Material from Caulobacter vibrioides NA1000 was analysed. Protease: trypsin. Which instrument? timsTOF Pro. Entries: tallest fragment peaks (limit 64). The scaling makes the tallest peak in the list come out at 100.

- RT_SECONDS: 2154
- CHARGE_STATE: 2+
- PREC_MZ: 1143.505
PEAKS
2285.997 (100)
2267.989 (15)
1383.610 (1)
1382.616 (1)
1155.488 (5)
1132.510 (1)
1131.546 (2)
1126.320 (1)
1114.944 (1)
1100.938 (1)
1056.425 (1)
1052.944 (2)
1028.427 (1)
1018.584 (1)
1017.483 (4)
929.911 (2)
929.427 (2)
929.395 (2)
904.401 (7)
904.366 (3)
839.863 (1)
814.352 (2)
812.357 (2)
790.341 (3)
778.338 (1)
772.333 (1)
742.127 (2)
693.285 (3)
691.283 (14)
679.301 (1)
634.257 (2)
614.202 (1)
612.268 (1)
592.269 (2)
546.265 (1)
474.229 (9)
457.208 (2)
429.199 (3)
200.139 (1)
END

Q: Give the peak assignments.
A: 474.229 y4 | 634.257 y5 | 691.283 y6 | 790.341 y7 | 904.401 y8 | 1017.483 y9 | 929.395 y16 2+ | 429.199 b4 | 592.269 b5 | 812.357 b7 | 1056.425 b9 | 1155.488 b10 | 1382.616 b12 | 457.208 y4-NH3 | 772.333 y7-H2O | 1028.427 a9 | 2285.997 precursor | 1383.610 b12 iso1

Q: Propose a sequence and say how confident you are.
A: IAEDYGYDEVNLNVGC(cam)PSDR [high]

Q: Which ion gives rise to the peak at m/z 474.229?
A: mz=474.229; ion=y4; description=the last 4 residues (PSDR), charge 1+